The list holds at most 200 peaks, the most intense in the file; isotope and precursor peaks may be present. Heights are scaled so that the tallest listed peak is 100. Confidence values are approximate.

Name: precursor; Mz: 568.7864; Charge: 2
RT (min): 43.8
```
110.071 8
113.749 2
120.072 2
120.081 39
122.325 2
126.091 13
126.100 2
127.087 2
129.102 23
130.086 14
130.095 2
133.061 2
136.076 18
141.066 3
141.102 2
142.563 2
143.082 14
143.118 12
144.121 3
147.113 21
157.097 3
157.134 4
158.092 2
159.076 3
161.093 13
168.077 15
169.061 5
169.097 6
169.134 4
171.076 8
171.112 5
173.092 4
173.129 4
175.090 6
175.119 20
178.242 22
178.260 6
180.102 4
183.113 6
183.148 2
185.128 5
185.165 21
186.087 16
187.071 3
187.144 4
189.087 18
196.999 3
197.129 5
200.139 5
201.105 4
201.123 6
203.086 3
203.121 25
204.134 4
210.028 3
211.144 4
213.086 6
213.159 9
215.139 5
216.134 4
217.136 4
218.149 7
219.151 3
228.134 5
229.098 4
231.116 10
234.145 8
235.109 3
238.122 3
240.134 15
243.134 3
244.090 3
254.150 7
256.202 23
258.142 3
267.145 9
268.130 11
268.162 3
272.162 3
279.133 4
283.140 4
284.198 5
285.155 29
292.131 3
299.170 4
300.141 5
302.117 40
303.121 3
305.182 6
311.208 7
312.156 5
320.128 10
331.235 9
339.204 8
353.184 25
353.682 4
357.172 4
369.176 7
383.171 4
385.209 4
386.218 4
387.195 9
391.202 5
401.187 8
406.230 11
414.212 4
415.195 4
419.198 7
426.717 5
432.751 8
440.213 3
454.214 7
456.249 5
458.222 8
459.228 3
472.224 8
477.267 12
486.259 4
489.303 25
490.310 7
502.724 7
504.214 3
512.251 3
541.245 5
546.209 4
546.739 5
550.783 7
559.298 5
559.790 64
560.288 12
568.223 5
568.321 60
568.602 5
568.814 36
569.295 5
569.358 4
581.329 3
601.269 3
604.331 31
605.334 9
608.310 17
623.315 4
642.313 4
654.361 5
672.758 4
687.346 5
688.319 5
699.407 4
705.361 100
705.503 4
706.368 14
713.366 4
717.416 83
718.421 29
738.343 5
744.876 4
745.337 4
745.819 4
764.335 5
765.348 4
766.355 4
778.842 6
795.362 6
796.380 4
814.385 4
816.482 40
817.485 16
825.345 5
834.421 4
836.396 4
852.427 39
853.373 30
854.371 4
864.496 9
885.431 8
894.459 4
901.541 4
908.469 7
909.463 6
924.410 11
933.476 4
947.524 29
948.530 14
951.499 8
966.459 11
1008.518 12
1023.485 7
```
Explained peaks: 120.081 is F immonium, 129.102 is y1-H2O, 130.086 is y1-NH3, 147.113 is y1, 158.092 is a2, 168.077 is b2-H2O, 169.061 is b2-NH3, 186.087 is b2, 216.134 is y2-H2O, 234.145 is y2, 267.145 is b3-H2O, 268.130 is b3-NH3, 285.155 is b3, 305.182 is y3, 353.184 is y7 2+, 353.682 is y7 2+ isotope, 401.187 is internal PMAT, 406.230 is y4, 414.212 is b4-H2O, 415.195 is b4-NH3, 426.717 is y8 2+, 472.224 is internal PMATA, 477.267 is y5, 512.251 is b5-NH3, 559.790 is parent-H2O 2+, 560.288 is parent-H2O 2+ isotope, 608.310 is y6, 642.313 is b6-H2O, 687.346 is y7-H2O, 705.361 is y7, 706.368 is y7 isotope, 814.385 is b8-H2O, 834.421 is y8-H2O, 852.427 is y8, 885.431 is b9-H2O, 951.499 is y9, 1008.518 is y10
Proposed peptides:
- QGVFPMATASK	fairly confident
Modified residues: none | Chemical formula: C50H81N13O15S | Calculated mass: 1135.5696 Da | Mass error: -10.0 ppm | Intensity explained: 31% | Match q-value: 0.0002 | Protein: Pyridoxamine 5'-phosphate oxidase-related, FMN-binding protein (Moth_1426, Q2RIK0) | Protein positions: 15-25 | Organism: Moorella thermoacetica | Measured neutral mass: 1135.558 Da | Order not fixed by the main ion series: none

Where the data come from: This sample is of Moorella thermoacetica ATCC 39073 origin. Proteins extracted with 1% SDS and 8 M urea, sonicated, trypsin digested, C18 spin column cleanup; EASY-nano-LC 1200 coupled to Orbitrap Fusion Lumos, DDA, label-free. Sample details: strain: ATCC 39073. Digestion enzyme: trypsin. Tandem mass spectra were obtained on Orbitrap Fusion Lumos by means of HCD fragmentation.